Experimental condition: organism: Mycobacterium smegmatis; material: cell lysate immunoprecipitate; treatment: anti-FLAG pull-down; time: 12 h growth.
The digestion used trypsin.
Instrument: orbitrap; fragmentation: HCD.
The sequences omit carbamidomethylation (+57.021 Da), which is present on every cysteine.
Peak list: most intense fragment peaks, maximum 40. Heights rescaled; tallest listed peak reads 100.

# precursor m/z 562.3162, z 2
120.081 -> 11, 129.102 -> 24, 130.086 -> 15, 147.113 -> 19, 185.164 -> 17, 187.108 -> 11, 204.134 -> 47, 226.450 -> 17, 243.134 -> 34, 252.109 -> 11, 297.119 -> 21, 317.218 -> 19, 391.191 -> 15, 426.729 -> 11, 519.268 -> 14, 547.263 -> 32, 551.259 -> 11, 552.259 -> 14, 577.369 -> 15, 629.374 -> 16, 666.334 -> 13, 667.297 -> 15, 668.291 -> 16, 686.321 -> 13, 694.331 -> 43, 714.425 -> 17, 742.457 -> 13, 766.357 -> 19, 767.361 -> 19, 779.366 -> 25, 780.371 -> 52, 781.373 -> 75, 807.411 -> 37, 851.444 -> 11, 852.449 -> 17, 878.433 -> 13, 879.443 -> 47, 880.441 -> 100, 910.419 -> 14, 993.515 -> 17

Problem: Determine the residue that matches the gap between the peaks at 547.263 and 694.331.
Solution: Subtraction gives 147.068, which matches the residue mass of phenylalanine (F) (147.068).

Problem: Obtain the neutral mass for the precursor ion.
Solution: 1122.618 Da. Working: subtract the proton mass 1.00728 from the m/z, then multiply by 2.

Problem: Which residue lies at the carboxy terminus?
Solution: Residue: lysine (K).

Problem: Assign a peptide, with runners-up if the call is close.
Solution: {"(-17.03)-QANLHFIIGK": "99%"}

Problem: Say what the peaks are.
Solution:
120.08  immonium F
129.10  y(1)-H2O
130.09  y(1)-NH3
147.11  y(1)
187.11  y(2)-NH3
204.13  y(2)
297.12  b(3)
317.22  y(3)
519.27  a(5)
547.26  b(5)
577.37  y(5)
666.33  a(6)
694.33  b(6)
714.43  y(6)
807.41  b(7)

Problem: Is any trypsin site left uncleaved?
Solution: The peptide contains none.